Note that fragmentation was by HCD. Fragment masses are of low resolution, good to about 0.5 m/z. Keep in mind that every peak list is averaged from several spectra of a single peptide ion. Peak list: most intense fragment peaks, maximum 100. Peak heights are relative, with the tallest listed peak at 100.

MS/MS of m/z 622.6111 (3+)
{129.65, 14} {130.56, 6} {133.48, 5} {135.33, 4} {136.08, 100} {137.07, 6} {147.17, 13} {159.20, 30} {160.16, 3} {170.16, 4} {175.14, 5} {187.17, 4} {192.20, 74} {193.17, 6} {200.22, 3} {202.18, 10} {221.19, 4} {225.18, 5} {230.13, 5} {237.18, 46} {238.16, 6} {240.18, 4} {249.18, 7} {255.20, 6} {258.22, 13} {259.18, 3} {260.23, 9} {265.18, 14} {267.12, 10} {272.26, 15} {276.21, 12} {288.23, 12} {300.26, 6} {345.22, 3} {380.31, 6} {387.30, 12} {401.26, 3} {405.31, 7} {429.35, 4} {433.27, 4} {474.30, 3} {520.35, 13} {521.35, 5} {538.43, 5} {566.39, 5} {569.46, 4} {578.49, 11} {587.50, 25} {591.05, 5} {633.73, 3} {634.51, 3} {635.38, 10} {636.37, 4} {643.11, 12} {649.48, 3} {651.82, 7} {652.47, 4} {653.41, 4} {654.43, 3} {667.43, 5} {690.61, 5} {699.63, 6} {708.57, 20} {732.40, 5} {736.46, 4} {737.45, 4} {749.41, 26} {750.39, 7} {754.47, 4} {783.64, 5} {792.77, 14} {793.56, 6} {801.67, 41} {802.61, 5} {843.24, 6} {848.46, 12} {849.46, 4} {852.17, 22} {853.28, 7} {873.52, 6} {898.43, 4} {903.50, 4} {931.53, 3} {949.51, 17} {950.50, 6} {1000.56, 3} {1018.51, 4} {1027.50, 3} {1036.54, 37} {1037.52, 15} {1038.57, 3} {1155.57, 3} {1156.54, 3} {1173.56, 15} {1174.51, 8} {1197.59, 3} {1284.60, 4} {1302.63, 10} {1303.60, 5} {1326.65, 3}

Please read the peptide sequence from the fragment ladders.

A neutral mass of 1864.811 Da follows from the precursor at m/z 622.6111 with charge 3+.

y ions, from the C-terminus, starting at water plus a proton (19.018):
y1 147.17: +128.15 = K/Q
y2 276.21: +129.04 = E
y3 405.31: +129.10 = E
y4 520.35: +115.04 = D
y5 635.38: +115.03 = D
y6 749.41: +114.03 = N
y7 848.46: +99.05 = V
y8 949.51: +101.05 = T
y9 1036.54: +87.03 = S
y10 1173.56: +137.02 = H
y11 1302.63: +129.07 = E
Step from the final y ion to the whole peptide (MH+): 563.19 = a gap, left open

b ladder from the N-terminus, baseline proton = 1.007:
b2 265.18: +264.17 = possibly T + Y
b(n) 1018.51: +753.33 = a gap, left open

The complement of y 1302.63 lies 299.02 from b 265.18: possibly L/I + W

From these steps alone: (264.17 Da)(299.02 Da)EHSTVNDDEE(K/Q).

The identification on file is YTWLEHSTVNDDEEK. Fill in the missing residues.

- YT: calculated 264.111, observed 264.17
- WL: calculated 299.163, observed 299.02
Calculated mass 1864.812 Da; observed 1864.811 Da.

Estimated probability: 0.99
Fragment ions:
Imm-Y	136.08
a2	237.18
y13^2+	801.67
y9	1036.54
Imm-W	159.20
y6	749.41
y10^2+	587.50
y14^2+	852.17
y12^2+	708.57
y8	949.51
y9 isotope	1037.52
y10	1173.56
b2	265.18
y4	520.35
y1	147.17
y2-H2O	258.22
y7	848.46
y3-H2O	387.30
y2	276.21
y10-H2O^2+	578.49
y5	635.38
y11	1302.63
y10 isotope	1174.51
y3	405.31
y6 isotope	750.39
y11^2+	651.82
y8 isotope	950.50
y6-NH3	732.40
y4 isotope	521.35
y11 isotope	1303.60
y7 isotope	849.46
b8	1018.51
b3-H2O	433.27
y5 isotope	636.37
b8-H2O	1000.56